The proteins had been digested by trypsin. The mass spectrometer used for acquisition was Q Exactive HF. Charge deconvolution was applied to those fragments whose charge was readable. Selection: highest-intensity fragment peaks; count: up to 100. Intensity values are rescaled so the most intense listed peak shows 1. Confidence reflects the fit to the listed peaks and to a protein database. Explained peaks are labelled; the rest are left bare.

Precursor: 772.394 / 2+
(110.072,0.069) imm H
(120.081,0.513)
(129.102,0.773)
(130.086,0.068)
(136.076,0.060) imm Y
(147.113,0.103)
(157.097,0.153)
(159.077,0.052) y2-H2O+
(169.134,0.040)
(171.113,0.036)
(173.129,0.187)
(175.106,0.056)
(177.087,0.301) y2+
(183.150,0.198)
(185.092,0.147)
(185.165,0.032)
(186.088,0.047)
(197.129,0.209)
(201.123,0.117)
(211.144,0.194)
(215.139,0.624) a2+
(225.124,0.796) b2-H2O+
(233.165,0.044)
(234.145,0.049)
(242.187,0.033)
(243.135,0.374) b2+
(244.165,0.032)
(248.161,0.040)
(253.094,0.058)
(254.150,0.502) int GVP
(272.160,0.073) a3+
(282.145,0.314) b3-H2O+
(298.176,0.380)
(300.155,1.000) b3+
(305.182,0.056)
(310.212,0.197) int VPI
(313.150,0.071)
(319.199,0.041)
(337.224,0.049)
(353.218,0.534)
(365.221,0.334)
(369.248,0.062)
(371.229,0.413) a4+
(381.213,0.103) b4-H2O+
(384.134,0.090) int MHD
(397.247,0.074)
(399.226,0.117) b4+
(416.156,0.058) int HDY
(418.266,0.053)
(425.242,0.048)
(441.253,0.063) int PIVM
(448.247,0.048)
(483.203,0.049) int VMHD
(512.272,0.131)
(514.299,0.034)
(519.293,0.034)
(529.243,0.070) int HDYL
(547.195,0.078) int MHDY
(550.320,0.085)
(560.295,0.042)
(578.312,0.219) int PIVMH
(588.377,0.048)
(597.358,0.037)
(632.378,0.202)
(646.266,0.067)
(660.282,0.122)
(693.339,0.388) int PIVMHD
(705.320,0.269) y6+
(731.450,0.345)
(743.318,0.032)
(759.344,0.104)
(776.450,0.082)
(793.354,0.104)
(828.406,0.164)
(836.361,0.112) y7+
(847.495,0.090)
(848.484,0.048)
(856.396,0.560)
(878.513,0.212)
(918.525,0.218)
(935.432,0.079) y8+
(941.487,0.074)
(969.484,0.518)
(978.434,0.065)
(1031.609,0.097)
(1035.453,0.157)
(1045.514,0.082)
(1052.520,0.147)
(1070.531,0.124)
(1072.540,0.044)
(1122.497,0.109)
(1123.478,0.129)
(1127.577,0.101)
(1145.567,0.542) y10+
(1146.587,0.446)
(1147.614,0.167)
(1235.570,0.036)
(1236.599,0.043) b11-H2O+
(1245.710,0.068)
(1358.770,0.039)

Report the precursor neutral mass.
1542.773 Da = 2 × (m/z − 1.00728).

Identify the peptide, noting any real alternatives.
#1 ELGVPIVMHDYLTG, probability 0.99

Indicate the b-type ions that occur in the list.
b2, b3 and b4.

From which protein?
Ribulose bisphosphate carboxylase large chain (rbcL, B3TN59), residues 259 to 272 (shared; other genes: 3).